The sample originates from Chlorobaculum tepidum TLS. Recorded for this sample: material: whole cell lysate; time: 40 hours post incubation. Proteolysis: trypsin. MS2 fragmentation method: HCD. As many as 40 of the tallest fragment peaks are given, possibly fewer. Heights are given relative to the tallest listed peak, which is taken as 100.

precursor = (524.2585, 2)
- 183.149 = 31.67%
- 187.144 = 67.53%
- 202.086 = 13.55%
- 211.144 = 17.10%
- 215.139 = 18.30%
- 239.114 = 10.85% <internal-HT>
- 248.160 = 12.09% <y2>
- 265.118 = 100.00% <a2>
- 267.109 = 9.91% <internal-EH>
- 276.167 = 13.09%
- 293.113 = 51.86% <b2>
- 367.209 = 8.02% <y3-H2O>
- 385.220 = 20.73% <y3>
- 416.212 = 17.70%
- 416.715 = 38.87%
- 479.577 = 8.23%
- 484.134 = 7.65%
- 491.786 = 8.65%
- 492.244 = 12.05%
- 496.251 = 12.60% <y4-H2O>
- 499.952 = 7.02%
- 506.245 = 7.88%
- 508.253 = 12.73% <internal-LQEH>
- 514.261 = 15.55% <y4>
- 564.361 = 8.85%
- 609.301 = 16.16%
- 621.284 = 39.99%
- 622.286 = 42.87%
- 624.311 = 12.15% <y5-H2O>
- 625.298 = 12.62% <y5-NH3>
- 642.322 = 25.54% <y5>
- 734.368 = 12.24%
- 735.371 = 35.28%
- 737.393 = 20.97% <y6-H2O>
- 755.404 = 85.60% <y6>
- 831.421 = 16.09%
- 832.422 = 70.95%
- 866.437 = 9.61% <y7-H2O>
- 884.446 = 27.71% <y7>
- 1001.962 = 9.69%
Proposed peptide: YELQEHTK (confidence 0.99)
Mass error: -0.8 ppm
Backbone bonds with an ion: 6 of 7
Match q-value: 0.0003
Taxon: Chlorobaculum tepidum